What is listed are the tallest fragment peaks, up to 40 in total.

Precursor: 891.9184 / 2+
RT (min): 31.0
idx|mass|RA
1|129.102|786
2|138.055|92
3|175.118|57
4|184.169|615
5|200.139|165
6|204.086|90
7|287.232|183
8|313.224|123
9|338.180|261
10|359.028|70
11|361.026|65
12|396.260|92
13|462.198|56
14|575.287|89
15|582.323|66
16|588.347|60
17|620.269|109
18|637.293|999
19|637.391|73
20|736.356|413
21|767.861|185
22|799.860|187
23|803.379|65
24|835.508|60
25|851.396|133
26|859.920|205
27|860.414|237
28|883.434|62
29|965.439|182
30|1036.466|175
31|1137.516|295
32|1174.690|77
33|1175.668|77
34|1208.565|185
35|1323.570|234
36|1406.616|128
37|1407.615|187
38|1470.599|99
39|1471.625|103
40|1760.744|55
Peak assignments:
- y2, 338.180
- y5, 637.293
- y6, 736.356
- y7, 851.396
- y8, 965.439
- y9, 1036.466
- y10, 1137.516
- y11, 1208.565
- y12, 1323.570
- y13, 1470.599
- y14++, 799.860
- b3, 313.224
- b5, 575.287
- y5-NH3, 620.269
- y13-CH4SO, 1406.616
- y14-CH4SO++, 767.861
- b4-CH4SO, 396.260
- b6-CH4SO, 582.323
- precursor-CH4SO++, 859.920
- internal AK, 200.139
- internal AKM(ox)D, 462.198
- precursor-CH4SO++ isotope, 860.414
- y13-CH4SO isotope, 1407.615
Ranking:
1) IAKM(ox)DATANDVPSDRY (confident, 99%)
Modified residues: oxidation on M4; Elemental formula: C74H119N21O28S; Error: -1.8 ppm; Share of listed intensity explained: 65%; Cleavages seen: 11 of 15; Taxon: Homo sapiens; Neutral mass: 1781.822 Da

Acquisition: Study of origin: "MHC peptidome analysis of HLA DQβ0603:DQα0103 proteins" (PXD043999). Material from Homo sapiens was analysed. Sample conditions: material: EBV-transformed B cell line, HLA-DQ peptidome. No protease step here; the peptides were measured undigested. Measured on Q Exactive (HCD).